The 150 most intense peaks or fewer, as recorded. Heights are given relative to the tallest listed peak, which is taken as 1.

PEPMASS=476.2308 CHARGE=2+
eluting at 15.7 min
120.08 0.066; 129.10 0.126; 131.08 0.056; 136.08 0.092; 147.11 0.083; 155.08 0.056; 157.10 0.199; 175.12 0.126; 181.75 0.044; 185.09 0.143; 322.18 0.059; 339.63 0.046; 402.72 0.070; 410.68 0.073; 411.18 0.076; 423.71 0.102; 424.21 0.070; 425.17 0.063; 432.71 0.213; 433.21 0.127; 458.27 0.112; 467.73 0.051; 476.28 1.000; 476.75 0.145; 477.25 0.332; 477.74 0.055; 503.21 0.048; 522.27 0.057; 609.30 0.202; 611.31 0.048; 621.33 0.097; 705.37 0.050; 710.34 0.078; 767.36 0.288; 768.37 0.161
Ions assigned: 120.08 (imm(F)) | 155.08 (internal PG) | 157.10 (a2) | 175.12 (y1) | 185.09 (b2) | 322.18 (y2) | 423.71 (y8-H2O++) | 424.21 (y8-H2O++ iso1) | 432.71 (y8++) | 433.21 (y8++ iso1) | 522.27 (y4) | 609.30 (y5) | 710.34 (y6) | 767.36 (y7) | 768.37 (y7 iso1)
Call: SPGTSAEFR
Confidence: secure
Formula: C40H62N12O15
Theoretical neutral mass: 950.4458 Da
Share of listed intensity explained: 42%
Bond coverage: 7 of 8
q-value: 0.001
Source protein: Protein kinase domain-containing protein (CELE_F46H5.2, Q20490)
Species: Caenorhabditis elegans

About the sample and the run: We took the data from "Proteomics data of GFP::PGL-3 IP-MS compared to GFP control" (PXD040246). Origin (species): Caenorhabditis elegans. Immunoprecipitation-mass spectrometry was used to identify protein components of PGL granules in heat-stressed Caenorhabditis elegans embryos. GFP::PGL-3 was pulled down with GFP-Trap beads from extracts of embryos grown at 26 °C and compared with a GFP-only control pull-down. Recorded for this sample: material: embryos; treatment: heat stress (26 °C); extract: GFP-Trap immunoprecipitation. The protease here was trypsin. Which instrument and fragmentation? Orbitrap Exploris 480 and HCD.